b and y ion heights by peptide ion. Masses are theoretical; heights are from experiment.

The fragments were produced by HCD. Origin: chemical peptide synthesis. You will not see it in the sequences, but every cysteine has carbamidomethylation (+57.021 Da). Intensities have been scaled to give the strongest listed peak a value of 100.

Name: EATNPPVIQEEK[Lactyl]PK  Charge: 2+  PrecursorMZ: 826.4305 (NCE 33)
147.113=9.1 "y1"
201.087=9.7 "b2"
244.166=47.1 "y2"
302.135=6.5 "b3"
416.178=7.0 "b4"
444.282=8.9 "y3"
570.319=11.8 "y9²⁺"
573.324=6.9 "y4"
618.845=100.0 "y10²⁺"
702.367=8.5 "y5"
830.425=11.7 "y6"
943.509=16.1 "y7"
1042.578=5.5 "y8"
1139.631=52.9 "y9"
1236.683=70.8 "y10"

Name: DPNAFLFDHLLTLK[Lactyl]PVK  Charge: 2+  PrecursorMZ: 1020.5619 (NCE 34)
147.113=32.0 "y1"
213.087=14.4 "b2"
246.181=14.2 "y2"
327.130=40.4 "b3"
343.234=100.0 "y3"
398.167=61.1 "b4"
543.350=29.1 "y4"
545.235=35.4 "b5"
560.858=1.8 "y9²⁺"
585.783=1.1 "b10²⁺"
656.434=7.2 "y5"
658.320=15.8 "b6"
691.906=1.6 "y11²⁺"
692.848=1.1 "b12²⁺"
748.448=3.1 "y12²⁺"
757.482=15.8 "y6"
805.388=7.5 "b7"
821.982=2.8 "y13²⁺"
857.501=2.9 "y14²⁺"
870.566=18.0 "y7"
920.415=5.9 "b8"
963.048=6.3 "y16²⁺"
983.650=9.2 "y8"
1057.474=11.0 "b9"
1120.709=16.2 "y9"
1170.558=15.1 "b10"
1235.736=13.3 "y10"
1283.642=10.2 "b11"
1382.804=21.0 "y11"
1384.690=4.6 "b12"
1495.888=14.4 "y12"
1497.774=5.0 "b13"
1642.957=7.1 "y13"
1697.890=7.6 "b14"
1713.994=1.5 "y14"

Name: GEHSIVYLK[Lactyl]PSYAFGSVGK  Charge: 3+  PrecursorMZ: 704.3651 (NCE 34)
147.113=9.2 "y1"
187.071=2.0 "b2"
204.134=10.3 "y2"
303.203=5.7 "y3"
312.161=1.5 "b6²⁺"
324.130=6.0 "b3"
390.235=6.6 "y4"
411.162=15.7 "b4"
414.716=1.1 "y8²⁺"
447.256=17.5 "y5"
458.232=2.0 "y9²⁺"
506.759=15.4 "y10²⁺"
524.246=19.8 "b5"
594.325=20.3 "y6"
606.817=3.6 "y11²⁺"
623.315=33.1 "b6"
665.362=18.2 "y7"
759.385=2.0 "b13²⁺"
786.378=40.6 "b7"
828.425=21.7 "y8"
899.462=41.9 "b8"
915.457=20.8 "y9"
1012.510=100.0 "y10"
1099.578=10.9 "b9"
1212.626=3.6 "y11"

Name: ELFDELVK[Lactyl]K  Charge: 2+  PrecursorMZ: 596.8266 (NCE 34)
147.113=27.3 "y1"
243.134=33.6 "b2"
347.229=100.0 "y2"
446.297=44.7 "y3"
505.229=15.6 "b4"
559.381=33.5 "y4"
688.424=42.1 "y5"
803.451=71.0 "y6"
950.519=71.0 "y7"

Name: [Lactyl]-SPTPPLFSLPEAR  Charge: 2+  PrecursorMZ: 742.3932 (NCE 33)
160.060=0.8 "b1"
175.119=8.5 "y1"
246.156=19.7 "y2"
257.113=9.6 "b2"
358.161=7.0 "b3"
375.199=0.7 "y3"
472.251=18.8 "y4"
515.290=13.5 "y9²⁺"
552.266=1.3 "b5"
563.816=100.0 "y10²⁺"
585.336=5.5 "y5"
672.367=23.5 "y6"
819.436=28.3 "y7"
932.520=13.7 "y8"
1029.573=50.1 "y9"
1109.588=3.6 "b10"
1126.625=62.1 "y10"
1227.673=5.1 "y11"
1324.726=1.2 "y12"

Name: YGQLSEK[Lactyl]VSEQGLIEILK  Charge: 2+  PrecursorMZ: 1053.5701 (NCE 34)
147.113=20.3 "y1"
221.092=21.2 "b2"
260.197=23.6 "y2"
349.151=100.0 "b3"
373.281=15.9 "y3"
462.235=12.4 "b4"
502.324=38.5 "y4"
615.408=22.1 "y5"
785.513=25.6 "y7"
913.572=10.4 "y8"
1042.614=12.4 "y9"
1129.646=56.2 "y10"
1228.715=30.9 "y11"
1428.831=22.1 "y12"
1557.873=15.5 "y13"
1644.905=23.2 "y14"

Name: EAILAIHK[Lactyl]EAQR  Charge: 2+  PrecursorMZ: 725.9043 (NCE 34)
175.119=11.1 "y1"
201.087=48.6 "b2"
303.178=3.0 "y2"
314.171=44.2 "b3"
374.215=13.3 "y3"
420.720=28.9 "y6²⁺"
427.255=11.4 "b4"
477.262=9.4 "y7²⁺"
498.292=17.2 "b5"
503.257=15.7 "y4"
512.780=12.4 "y8²⁺"
569.322=22.1 "y9²⁺"
611.376=2.6 "b6"
625.864=8.5 "y10²⁺"
661.383=3.3 "y11²⁺"
703.373=40.2 "y5"
748.435=3.5 "b7"
840.432=100.0 "y6"
948.551=2.4 "b8"
953.516=62.1 "y7"
1024.553=81.3 "y8"
1077.594=2.9 "b9"
1137.637=48.5 "y9"
1148.631=2.0 "b10"
1250.722=4.9 "y10"
1276.690=1.0 "b11"
1321.759=0.5 "y11"

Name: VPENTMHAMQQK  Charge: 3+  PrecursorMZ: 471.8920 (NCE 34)
147.113=62.5 "y1"
197.128=18.0 "b2"
275.171=34.4 "y2"
371.687=21.8 "y6²⁺"
403.230=15.6 "y3"
405.184=6.3 "b7²⁺"
437.207=8.1 "y7²⁺"
440.214=7.4 "b4"
487.731=7.7 "y8²⁺"
534.270=53.5 "y4"
544.752=45.4 "y9²⁺"
605.308=100.0 "y5"
609.274=68.7 "y10²⁺"
657.800=50.5 "y11²⁺"
742.366=76.7 "y6"
873.407=29.3 "y7"
974.455=20.0 "y8"
1088.498=23.7 "y9"
1217.540=11.9 "y10"

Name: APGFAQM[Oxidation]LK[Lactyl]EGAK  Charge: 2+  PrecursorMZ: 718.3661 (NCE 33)
147.113=56.1 "y1"
169.097=43.6 "b2"
218.150=16.1 "y2"
226.119=45.6 "b3"
275.171=52.2 "y3"
373.187=42.8 "b4"
404.214=46.1 "y4"
444.224=15.3 "b5"
572.283=7.7 "b6"
604.330=43.2 "y5"
682.848=100.0 "y12²⁺"
717.414=45.7 "y6"
864.450=38.5 "y7"
992.508=28.9 "y8"
1063.545=58.3 "y9"
1210.614=16.9 "y10"
1267.635=50.9 "y11"

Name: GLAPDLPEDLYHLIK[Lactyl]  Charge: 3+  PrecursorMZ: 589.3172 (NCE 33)
110.071=8.2 "y1²⁺"
171.113=100.0 "b2"
223.155=1.3 "y3²⁺"
242.150=15.1 "b3"
339.203=0.5 "b4"
551.793=0.8 "y8²⁺"
567.314=0.9 "b6"
600.319=64.6 "y9²⁺"
656.861=11.2 "y10²⁺"
714.374=2.1 "y11²⁺"
762.901=6.7 "y12²⁺"
798.419=2.1 "y13²⁺"
1102.578=15.0 "y8"
1199.631=76.4 "y9"
1312.715=6.7 "y10"
1427.742=6.6 "y11"

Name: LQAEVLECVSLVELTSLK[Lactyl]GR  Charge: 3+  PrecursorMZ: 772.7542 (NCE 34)
175.119=18.0 "y1"
232.140=31.5 "y2"
242.150=34.4 "b2"
313.187=9.3 "b3"
367.214=2.5 "y6²⁺"
432.257=32.7 "y3"
442.230=11.4 "b4"
541.298=19.4 "b5"
545.341=32.6 "y4"
632.373=86.0 "y5"
654.382=15.0 "b6"
733.420=100.0 "y6"
783.425=17.4 "b7"
846.504=60.1 "y7"
975.547=94.5 "y8"
1074.615=52.9 "y9"
1187.699=11.0 "y10"
1274.731=19.2 "y11"
1373.800=3.2 "y12"

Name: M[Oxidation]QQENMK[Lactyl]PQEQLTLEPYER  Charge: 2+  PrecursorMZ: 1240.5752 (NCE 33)
175.119=16.1 "y1"
276.101=21.6 "b2"
404.160=25.6 "b3"
564.278=100.0 "y4"
693.320=43.3 "y5"
778.286=24.2 "b6"
907.452=20.0 "y7"
1277.637=14.8 "y10"
1502.749=82.9 "y12"

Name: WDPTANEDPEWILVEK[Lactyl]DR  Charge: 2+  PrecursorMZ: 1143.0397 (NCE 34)
175.119=20.3 "y1"
290.146=7.2 "y2"
302.114=8.1 "b2"
490.262=10.9 "y3"
619.305=22.9 "y4"
718.373=15.7 "y5"
831.457=29.7 "y6"
944.541=11.7 "y7"
1130.620=15.3 "y8"
1259.663=6.1 "y9"
1356.716=100.0 "y10"
1471.743=14.9 "y11"
1600.785=6.5 "y12"
1714.828=6.2 "y13"
1785.865=5.6 "y14"